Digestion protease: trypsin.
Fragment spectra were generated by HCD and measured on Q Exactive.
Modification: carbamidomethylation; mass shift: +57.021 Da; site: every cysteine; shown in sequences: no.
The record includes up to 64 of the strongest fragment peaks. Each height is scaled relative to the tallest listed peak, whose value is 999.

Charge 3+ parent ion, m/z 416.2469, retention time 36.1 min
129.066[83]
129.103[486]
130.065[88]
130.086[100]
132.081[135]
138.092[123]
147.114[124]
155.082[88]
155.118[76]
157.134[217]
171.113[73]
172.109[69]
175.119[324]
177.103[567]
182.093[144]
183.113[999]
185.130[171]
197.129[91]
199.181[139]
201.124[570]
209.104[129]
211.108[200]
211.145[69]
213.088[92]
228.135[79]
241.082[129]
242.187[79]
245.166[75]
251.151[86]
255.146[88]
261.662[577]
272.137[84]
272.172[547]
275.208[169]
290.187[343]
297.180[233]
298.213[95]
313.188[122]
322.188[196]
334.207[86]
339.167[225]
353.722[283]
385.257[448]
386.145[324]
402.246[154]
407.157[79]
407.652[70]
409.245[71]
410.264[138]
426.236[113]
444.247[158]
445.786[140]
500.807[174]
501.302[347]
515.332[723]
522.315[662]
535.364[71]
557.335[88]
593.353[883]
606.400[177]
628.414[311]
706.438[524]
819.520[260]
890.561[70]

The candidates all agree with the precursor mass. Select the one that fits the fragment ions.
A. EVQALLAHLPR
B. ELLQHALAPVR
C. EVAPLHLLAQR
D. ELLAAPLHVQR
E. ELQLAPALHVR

A, i.e. EVQALLAHLPR.

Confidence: 0.99
Fragment assignments: 175.119 = y1, 272.172 = y2, 385.257 = y3, 522.315 = y4, 261.662 = y4^2+, 593.353 = y5, 297.180 = y5^2+, 706.438 = y6, 353.722 = y6^2+, 819.520 = y7, 410.264 = y7^2+, 890.561 = y8, 445.786 = y8^2+, 255.146 = y2-NH3, 501.302 = y9-NH3^2+, 211.108 = b2-H2O, 339.167 = b3-H2O, 201.124 = a2, 157.134 = internal-AL-CO, 185.130 = internal-AL, 209.104 = internal-AH, 211.145 = internal-LP, 228.135 = internal-VQ, 251.151 = internal-HL, 298.213 = internal-ALL, 313.188 = internal-QAL, 322.188 = internal-LAH